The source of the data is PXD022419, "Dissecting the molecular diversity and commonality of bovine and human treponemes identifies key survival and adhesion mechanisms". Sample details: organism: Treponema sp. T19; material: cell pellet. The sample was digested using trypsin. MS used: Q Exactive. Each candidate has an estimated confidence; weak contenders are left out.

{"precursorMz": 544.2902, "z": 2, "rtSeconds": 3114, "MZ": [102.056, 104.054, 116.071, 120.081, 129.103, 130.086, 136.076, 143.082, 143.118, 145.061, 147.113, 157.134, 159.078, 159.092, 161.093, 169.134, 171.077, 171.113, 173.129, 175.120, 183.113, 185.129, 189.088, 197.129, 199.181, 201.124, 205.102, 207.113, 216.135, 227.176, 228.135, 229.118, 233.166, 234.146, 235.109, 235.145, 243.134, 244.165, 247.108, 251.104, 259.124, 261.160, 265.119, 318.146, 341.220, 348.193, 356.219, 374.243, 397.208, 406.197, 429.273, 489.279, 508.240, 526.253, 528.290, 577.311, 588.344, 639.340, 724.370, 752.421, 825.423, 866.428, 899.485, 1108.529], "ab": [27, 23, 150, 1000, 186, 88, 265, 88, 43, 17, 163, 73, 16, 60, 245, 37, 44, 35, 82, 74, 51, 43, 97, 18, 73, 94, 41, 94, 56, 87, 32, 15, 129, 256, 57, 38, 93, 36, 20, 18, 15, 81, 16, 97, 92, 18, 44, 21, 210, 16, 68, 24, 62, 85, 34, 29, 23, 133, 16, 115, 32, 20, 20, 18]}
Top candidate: TSFLLEYSK
Posterior probability: 0.99
Chemical formula: C51H78N10O16
Precursor error: +5.6 ppm
Share of listed intensity explained: 73%
Bonds covered: 7 of 8
Neutral mass: 1086.566 Da
Residues the ladder does not order: T1-S2
Ions assigned:
ion	m/z
Imm-E	102.056
Imm-F	120.081
y1-H2O	129.103
y1-NH3	130.086
Imm-Y	136.076
y1	147.113
a2	161.093
b2-H2O	171.077
b2	189.088
internal-LL-CO	199.181
internal-SF-CO	207.113
y2-H2O	216.135
internal-LL	227.176
internal-FL-CO	233.166
y2	234.146
internal-SF	235.109
internal-LE	243.134
internal-YS	251.104
internal-FL	261.160
b3-H2O	318.146
internal-SFL	348.193
internal-LLE	356.219
internal-FLL	374.243
y3	397.208
internal-LEY	406.197
y4-H2O	508.240
y4	526.253
y5	639.340
y6	752.421
y7	899.485